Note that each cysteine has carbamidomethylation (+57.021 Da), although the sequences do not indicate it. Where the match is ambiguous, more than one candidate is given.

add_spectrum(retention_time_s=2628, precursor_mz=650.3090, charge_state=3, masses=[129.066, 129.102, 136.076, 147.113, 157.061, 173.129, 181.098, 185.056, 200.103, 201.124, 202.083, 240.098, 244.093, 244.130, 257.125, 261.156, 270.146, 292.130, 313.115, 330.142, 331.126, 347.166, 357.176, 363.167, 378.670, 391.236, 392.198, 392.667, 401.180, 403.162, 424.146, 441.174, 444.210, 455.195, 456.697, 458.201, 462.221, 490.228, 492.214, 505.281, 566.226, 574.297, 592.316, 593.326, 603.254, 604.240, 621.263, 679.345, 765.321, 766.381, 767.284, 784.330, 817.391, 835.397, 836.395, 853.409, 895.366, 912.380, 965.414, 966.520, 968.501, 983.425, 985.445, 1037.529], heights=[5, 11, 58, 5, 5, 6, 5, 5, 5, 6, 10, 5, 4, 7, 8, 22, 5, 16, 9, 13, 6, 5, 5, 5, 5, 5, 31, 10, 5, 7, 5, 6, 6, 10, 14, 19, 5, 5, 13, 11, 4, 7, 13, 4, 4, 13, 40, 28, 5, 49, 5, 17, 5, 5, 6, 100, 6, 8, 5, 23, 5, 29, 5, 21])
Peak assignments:
ion	m/z
y1 +K	147.113
y2 +N	261.156
y3 +M	392.198
y4 +I	505.281
y5 +S	592.316
y6 +S	679.345
y7 +S	766.381
y8 +S	853.409
y10 +AL	1037.529
b2 +SN	202.083
b3 +Q	330.142
b4 +Q	458.201
b5 +Y	621.263
b6 +Y	784.330
b7 +Q	912.380
b8 +A	983.425
y1-H2O	129.102
y2-NH3	244.130
y5-H2O	574.297
y8-H2O	835.397
b2-NH3	185.056
b3-NH3	313.115
b4-NH3	441.174
b5-H2O	603.254
b5-NH3	604.240
b7-NH3	895.366
b8-H2O	965.414
internal-LS-CO	173.129
internal-QA	200.103
internal-LS	201.124
internal-QQ	257.125
internal-QY	292.130
internal-YQA	363.167
internal-QYY	455.195
imm. Y	136.076
Ranked matches:
- SNQQYYQALSSSSIMNK (confidence 99%)
Modifications: none | Monoisotopic mass: 1947.8996 Da | Share of listed intensity explained: 76% | Protein: Tropomodulin-1 (TMOD1, P28289) | Protein positions: 142-158 | Neutral mass: 1947.905 Da

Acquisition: The specimen is from Homo sapiens. Fragmentation = HCD.